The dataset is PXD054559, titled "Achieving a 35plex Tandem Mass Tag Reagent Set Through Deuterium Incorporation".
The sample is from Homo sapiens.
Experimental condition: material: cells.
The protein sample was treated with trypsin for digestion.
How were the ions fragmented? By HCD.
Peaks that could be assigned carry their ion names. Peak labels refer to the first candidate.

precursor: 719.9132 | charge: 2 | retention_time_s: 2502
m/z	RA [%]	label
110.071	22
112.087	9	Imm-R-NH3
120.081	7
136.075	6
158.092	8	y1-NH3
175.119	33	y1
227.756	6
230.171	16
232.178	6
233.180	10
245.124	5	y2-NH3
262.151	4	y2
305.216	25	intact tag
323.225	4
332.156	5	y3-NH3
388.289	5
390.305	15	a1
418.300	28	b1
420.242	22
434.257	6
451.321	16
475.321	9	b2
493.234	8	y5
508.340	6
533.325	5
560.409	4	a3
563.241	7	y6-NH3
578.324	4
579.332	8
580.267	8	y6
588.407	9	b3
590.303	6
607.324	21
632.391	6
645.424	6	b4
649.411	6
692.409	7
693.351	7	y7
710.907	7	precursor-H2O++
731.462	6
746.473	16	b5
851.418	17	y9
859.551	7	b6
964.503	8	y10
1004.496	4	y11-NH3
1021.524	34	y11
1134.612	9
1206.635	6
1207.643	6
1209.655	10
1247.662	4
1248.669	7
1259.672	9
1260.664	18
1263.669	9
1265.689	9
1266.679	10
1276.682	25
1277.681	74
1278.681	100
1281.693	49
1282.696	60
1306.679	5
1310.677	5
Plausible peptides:
- (tmtpro)-LGLGTISGSSSR - 99%
Elemental formula: C54[13C]7H108N16[15N]2O21 | Monoisotopic mass: 1437.8112 Da | Error: +0.5 ppm | Share of listed intensity explained: 32% | Bonds covered: 9 of 11 | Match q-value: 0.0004 | Taxon: Homo sapiens | Observed mass: 1437.812 Da | Order taken from the database: G8-S10